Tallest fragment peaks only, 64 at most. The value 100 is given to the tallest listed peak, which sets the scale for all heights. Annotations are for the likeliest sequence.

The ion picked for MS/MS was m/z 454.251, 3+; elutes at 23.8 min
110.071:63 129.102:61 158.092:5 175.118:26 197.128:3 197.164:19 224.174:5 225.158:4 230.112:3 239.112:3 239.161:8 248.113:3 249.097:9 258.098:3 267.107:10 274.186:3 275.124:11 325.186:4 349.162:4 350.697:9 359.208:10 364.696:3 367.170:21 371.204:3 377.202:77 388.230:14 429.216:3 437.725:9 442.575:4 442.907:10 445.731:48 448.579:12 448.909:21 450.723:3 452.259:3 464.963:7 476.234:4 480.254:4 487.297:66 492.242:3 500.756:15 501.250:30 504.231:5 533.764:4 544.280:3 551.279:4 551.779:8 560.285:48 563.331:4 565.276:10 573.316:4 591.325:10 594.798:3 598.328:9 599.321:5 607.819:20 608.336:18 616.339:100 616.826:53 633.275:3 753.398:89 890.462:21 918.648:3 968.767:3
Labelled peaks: y1 (175.118); y2 (274.186); y3 (388.230); y4 (487.297); y5 (616.339); y6 (753.398); y6^2 (377.202); y7 (890.462); y7^2 (445.731); y9^2 (560.285); y10^2 (616.826); b7^2 (437.725); b9^2 (544.280); y1-17 (158.092); y3-17 (371.204); y5-18 (598.328); y8-18^2 (500.756); y8-17^2 (501.250); y9-18^2 (551.279); y10-18^2 (607.819); b2-18 (224.174); b2-17 (225.158); b5-17 (591.325); b6-17^2 (364.696); b7-17^2 (429.216); precursor-17^3 (448.579); int. TQ (230.112); int. HE-28 (239.112); int. HE-18 (249.097); int. HE (267.107); int. HH (275.124); int. TQH-18 (349.162); int. TQH (367.170); int. LTQH (480.254); int. TQHH (504.231); immonium H (110.071)
Peptide: KLTQHHEVNVR 0.99
Modified residues: none
Molecular formula: C58H97N21O17
Bond coverage: 9 of 10
Precursor neutral mass: 1359.731 Da

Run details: The sample was prepared from Homo sapiens. The technique used to fragment the peptides was HCD.